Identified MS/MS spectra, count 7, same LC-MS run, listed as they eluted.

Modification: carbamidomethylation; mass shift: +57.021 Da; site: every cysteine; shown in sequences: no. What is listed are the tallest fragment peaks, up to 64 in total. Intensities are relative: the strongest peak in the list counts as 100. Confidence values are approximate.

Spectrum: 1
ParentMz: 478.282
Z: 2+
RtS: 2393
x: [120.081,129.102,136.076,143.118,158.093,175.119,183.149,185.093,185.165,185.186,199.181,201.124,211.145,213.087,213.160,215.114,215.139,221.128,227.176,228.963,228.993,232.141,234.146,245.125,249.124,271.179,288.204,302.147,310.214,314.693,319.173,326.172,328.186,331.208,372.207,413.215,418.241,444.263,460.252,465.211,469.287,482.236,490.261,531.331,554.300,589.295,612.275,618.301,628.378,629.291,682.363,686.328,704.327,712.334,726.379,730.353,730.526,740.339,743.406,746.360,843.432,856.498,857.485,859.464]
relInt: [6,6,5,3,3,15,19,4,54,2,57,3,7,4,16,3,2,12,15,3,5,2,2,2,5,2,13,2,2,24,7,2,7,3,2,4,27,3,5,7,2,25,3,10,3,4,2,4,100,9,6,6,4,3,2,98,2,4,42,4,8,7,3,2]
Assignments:
175.12 → y1 +R
232.14 → y2 +G
331.21 → y3 +V
418.24 → y4 +S
531.33 → y5 +I
628.38 → y6 +P
314.69 → y6^2+
743.41 → y7 +D
372.21 → y7^2+
856.50 → y8 +L
213.16 → b2 +VL
328.19 → b3 +D
158.09 → y1-NH3
215.11 → y2-NH3
726.38 → y7-NH3
185.17 → a2
183.15 → PI-CO internal
185.09 → DP-CO internal
201.12 → IS internal
211.15 → PI internal
213.09 → DP internal
326.17 → LDP internal
Candidates, best first: {"VLDPISVGR": 0.99}
Modifications: none
Cleavages seen: 8 of 8
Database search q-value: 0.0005
Observed mass: 954.549 Da
Order not fixed by the main ion series: none
Looks chimeric with: LITFYGSR (2+), giving b2 227.18, y3 319.17, y4 482.24, y6 730.35, y7 843.43

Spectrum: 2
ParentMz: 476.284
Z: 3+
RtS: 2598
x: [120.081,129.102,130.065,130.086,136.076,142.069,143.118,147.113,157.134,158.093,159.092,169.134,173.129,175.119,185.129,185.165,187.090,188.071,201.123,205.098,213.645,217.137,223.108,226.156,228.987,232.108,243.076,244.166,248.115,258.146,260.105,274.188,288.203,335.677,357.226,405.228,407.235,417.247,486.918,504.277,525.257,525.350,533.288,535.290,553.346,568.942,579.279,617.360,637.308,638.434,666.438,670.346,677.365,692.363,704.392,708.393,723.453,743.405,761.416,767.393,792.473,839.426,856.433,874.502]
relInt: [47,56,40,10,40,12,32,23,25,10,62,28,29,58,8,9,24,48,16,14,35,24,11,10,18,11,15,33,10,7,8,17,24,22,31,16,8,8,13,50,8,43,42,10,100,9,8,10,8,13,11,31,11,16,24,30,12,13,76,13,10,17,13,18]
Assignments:
175.12 → y1 +R
288.20 → y2 +I
417.25 → y3 +E
504.28 → y4 +S
617.36 → y5 +L
704.39 → y6 +S
761.42 → y7 +G
874.50 → y8 +I
553.35 → b5
666.44 → b6 +I
723.45 → b7 +G
158.09 → y1-NH3
743.41 → y7-H2O
120.08 → b2-NH3^2+
792.47 → b8-H2O
525.35 → a5
638.43 → a6
258.15 → IGS internal
Candidates, best first: {"RVSPLIGSLSEIR": 0.99}
Modifications: none
Cleavages seen: 8 of 12
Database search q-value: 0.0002
Observed mass: 1425.830 Da
Order not fixed by the main ion series: R1-L5

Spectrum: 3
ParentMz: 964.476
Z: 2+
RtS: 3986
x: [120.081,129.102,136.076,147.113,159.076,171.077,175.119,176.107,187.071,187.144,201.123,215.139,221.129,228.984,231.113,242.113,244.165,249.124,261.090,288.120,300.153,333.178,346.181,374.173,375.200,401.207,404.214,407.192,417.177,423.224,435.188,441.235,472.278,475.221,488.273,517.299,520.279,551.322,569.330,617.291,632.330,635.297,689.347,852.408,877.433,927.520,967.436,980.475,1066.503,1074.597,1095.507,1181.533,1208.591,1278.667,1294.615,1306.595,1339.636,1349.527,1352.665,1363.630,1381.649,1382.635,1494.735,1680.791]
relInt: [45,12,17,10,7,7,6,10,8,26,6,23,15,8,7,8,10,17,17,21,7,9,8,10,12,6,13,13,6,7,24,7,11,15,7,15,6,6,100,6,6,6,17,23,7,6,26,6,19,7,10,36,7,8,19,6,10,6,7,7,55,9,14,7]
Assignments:
147.11 → y1 +K
472.28 → y4 +PEV
569.33 → y5 +P
927.52 → y9
1074.60 → y10 +F
1278.67 → y12 +GF
129.10 → y1-H2O
551.32 → y5-H2O
171.08 → b2-H2O
242.11 → b3-H2O
288.12 → SAE internal
407.19 → FSAT internal
423.22 → VPPE internal
120.08 → imm(F)
Candidates, best first: {"TSAENFGFFSATVPPEVK": 0.90}
Modifications: none
Cleavages seen: 6 of 17
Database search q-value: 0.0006
Observed mass: 1926.937 Da
Order not fixed by the main ion series: T1-F6, G7-F8, S10-V13, P15-V17
Looks chimeric with: TIMEIMIDNSQYINNK (2+), giving b2 215.14, b3 346.18, y3 375.20, b4 475.22, y9 1095.51, y10 1208.59, y11 1339.64

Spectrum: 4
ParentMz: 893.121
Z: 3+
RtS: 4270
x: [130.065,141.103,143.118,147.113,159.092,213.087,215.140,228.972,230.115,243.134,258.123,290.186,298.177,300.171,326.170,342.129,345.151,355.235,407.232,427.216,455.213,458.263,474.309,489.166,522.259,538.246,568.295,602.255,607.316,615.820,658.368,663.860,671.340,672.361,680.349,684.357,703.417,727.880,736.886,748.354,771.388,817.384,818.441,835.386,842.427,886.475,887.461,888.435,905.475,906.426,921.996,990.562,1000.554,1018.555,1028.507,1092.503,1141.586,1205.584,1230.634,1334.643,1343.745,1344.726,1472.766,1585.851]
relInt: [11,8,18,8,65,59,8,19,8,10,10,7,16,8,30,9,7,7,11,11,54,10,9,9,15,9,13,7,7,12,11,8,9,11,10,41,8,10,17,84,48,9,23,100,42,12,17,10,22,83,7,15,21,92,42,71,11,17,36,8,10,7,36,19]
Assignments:
147.11 → y1 +K
407.23 → y3 +M(ox)L
522.26 → y4 +D
748.35 → y6 +PE
835.39 → y7 +S
906.43 → y8 +A
1092.50 → y9 +W
1205.58 → y10 +I
1334.64 → y11 +E
1230.63 → b11
615.82 → b11^2+
672.36 → b12^2+ +I
1472.77 → b13 +E
736.89 → b13^2+
1585.85 → b14 +I
886.48 → b15^2+ +W
922.00 → b16^2+ +A
458.26 → y4-CH4SO
684.36 → y6-CH4SO
771.39 → y7-CH4SO
817.38 → y7-H2O
842.43 → y8-CH4SO
1028.51 → y9-CH4SO
538.25 → y9-NH3^2+
1141.59 → y10-CH4SO
607.32 → b11-NH3^2+
663.86 → b12-NH3^2+
727.88 → b13-H2O^2+
215.14 → LT internal
230.12 → TQ internal
243.13 → EI internal
258.12 → WA internal
298.18 → SLP internal
300.17 → IW internal
342.13 → PED internal
427.22 → SLPE internal
489.17 → PEDM(ox) internal
159.09 → imm(W)
Candidates, best first: {"FKALTQDSLPEIEIWASPEDM(ox)LK": 0.90}
Modifications: oxidation on M21
Cleavages seen: 10 of 22
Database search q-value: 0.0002
Observed mass: 2676.341 Da
Order not fixed by the main ion series: F1-E11, P18-E19, M21-L22

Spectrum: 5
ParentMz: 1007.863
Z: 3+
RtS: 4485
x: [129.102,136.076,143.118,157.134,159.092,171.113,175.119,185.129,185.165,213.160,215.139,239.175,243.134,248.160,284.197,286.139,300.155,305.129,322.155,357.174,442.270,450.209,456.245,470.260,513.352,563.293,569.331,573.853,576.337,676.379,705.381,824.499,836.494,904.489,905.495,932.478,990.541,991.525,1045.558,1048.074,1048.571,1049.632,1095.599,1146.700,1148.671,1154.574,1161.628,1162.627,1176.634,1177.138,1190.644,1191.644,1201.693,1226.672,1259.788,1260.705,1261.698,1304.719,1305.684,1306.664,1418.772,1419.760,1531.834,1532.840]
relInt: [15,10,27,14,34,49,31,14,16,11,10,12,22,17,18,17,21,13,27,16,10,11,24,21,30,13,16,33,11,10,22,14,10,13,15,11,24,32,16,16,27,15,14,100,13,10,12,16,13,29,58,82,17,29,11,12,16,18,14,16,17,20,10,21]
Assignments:
175.12 → y1 +R
513.35 → y4 +KPL
824.50 → y7 +PVD
1146.70 → y10 +PPK
573.85 → y10^2+
1259.79 → y11 +I
1095.60 → y19^2+
322.16 → a2
300.16 → ALD internal
136.08 → imm(Y)
159.09 → imm(W)
Candidates, best first: {"WYNGPTLEEALDMLEIPPKPVDKPLR": 0.90}
Modifications: none
Cleavages seen: 6 of 25
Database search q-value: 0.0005
Observed mass: 3020.567 Da
Order not fixed by the main ion series: W1-L7, E8-E15, P17-K19, P20-D22, K23-L25

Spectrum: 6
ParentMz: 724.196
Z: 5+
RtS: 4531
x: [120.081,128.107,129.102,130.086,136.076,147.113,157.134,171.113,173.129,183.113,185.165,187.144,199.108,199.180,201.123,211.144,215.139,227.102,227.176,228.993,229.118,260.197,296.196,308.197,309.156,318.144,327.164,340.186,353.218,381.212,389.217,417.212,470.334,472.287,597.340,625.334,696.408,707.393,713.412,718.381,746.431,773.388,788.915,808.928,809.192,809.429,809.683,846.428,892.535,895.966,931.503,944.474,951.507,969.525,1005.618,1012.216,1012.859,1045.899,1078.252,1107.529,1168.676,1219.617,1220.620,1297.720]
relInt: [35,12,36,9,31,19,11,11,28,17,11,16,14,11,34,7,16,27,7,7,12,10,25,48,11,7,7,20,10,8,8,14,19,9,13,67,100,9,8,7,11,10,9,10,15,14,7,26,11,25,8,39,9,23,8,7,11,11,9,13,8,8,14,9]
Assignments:
147.11 → y1 +K
260.20 → y2 +I
187.14 → y3^2+ +L
470.33 → y4 +P
892.54 → y7 +MYK
1005.62 → y8 +L
1168.68 → y9 +Y
1297.72 → y10 +E
713.41 → y11^2+ +K
969.53 → y23^3+
1012.22 → y24^3+ +Q
1045.90 → y25^3+ +T
1078.25 → y26^3+ +P
201.12 → b2 +VT
129.10 → y1-H2O
130.09 → y1-NH3
183.11 → b2-H2O
296.20 → b3-H2O
173.13 → a2
309.16 → PTQ-H2O internal
327.16 → PTQ internal
389.22 → YKP internal
120.08 → imm(F)
136.08 → imm(Y)
Candidates, best first: {"VTLAPTQPIRFDQTFVDYVKEYLMYKPLIK": 0.99}
Modifications: none
Cleavages seen: 14 of 29
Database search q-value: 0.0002
Observed mass: 3615.944 Da
Order not fixed by the main ion series: V1-T2, L3-A4, P8-V19, M24-K26

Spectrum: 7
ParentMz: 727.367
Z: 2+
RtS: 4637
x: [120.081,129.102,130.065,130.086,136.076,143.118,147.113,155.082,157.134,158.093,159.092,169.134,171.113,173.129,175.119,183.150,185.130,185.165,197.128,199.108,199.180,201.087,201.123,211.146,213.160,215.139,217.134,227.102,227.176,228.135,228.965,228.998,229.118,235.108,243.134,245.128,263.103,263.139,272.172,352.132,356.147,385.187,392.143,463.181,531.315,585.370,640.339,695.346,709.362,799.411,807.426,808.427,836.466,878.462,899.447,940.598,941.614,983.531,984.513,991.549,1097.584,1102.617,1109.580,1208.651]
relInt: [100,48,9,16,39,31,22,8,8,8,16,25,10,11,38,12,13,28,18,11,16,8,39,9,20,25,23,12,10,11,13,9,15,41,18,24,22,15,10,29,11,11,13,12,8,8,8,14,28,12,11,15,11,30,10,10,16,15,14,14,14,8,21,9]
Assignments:
147.11 → y1 +K
531.32 → y5
807.43 → y7 +FE
878.46 → y8 +A
991.55 → y9 +I
263.10 → b2 +DF
392.14 → b3 +E
463.18 → b4 +A
129.10 → y1-H2O
130.09 → y1-NH3
235.11 → a2
120.08 → imm(F)
Candidates, best first: {"DFEAIAFEAAELK": 0.99}
Modifications: none
Cleavages seen: 7 of 12
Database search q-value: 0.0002
Observed mass: 1452.719 Da
Order not fixed by the main ion series: D1-F2, F7-E8, A9-L12

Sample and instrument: Recorded for this sample: organism: Metallosphaera javensis; material: whole cells; treatment: none (host monoculture). Protease: trypsin. Which instrument and fragmentation? Orbitrap Exploris 480 and HCD.